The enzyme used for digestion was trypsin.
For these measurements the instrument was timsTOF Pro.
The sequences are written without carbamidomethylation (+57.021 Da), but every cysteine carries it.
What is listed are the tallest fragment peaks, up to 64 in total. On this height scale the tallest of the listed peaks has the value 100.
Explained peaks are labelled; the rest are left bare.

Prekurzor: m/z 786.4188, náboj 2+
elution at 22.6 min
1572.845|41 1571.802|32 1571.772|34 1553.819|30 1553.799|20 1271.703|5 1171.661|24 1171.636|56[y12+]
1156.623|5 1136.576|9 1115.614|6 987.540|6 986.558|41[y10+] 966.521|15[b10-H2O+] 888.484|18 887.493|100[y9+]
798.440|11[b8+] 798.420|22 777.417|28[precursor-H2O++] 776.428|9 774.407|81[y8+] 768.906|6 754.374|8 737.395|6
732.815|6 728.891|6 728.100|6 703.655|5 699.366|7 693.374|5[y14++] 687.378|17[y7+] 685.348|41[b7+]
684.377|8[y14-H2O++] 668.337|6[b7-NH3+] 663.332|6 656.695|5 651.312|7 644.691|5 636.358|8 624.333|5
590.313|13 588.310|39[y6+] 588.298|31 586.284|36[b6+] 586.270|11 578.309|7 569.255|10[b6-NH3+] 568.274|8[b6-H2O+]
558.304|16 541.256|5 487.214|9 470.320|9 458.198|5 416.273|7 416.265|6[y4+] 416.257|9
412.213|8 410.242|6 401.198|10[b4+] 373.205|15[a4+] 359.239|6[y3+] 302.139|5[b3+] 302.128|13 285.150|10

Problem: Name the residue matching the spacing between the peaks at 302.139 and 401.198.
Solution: The spacing of 99.059 matches valine (V), whose residue mass is 99.068.

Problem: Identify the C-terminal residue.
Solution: Arginine (R).

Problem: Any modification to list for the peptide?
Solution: Negative.

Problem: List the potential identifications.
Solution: VSDVGQVLSVGDGIAR
Chance of being right: 0.99

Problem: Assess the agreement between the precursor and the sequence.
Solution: The deviation from the calculated m/z of 786.4230 is -5.4 ppm.